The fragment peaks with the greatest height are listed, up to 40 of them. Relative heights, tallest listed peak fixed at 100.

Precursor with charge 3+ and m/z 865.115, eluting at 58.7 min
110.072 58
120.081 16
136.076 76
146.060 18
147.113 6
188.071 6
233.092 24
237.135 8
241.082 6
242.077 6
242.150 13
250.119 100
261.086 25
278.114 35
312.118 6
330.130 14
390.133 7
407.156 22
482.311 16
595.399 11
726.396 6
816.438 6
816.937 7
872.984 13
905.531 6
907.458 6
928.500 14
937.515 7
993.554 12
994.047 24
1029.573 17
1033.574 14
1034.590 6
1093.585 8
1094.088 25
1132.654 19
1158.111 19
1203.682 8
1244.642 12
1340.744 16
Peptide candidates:
- NYEEALQLYQHAVQYFLHVVK as its M+1 isotope (confidence 0.85)
Modifications: none | Molecular formula: C122H178N30O33 | Calculated mass: 2591.3173 Da | Intensity explained: 85% | Bonds covered: 13 of 20 | Taxon: Homo sapiens | Precursor neutral mass: 2592.323 Da (M+1 peak)
Fragment ions: 250.119 -> a2, 136.076 -> imm Y, 110.072 -> imm H, 278.114 -> b2, 261.086 -> b2-NH3, 1094.088 -> y18^2+i, 994.047 -> y16^2+i, 407.156 -> b3, 1132.654 -> y9, 1158.111 -> y19^2, 1340.744 -> y11, 120.081 -> imm F, 482.311 -> y4, 1033.574 -> y8, 928.500 -> y15-NH3^2, 330.130 -> EEA internal, 242.150 -> LQ internal, 872.984 -> y14^2, 993.554 -> y16^2, 595.399 -> y5, 237.135 -> HV internal, 1093.585 -> y18^2, 1203.682 -> y10, 390.133 -> b3-NH3, 816.937 -> y13^2+i, 147.113 -> y1, 312.118 -> EEA-H2O internal, 905.531 -> y7, 726.396 -> y12-NH3^2, 816.438 -> y13^2

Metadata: The sample material stems from Homo sapiens. Fragmentation: HCD.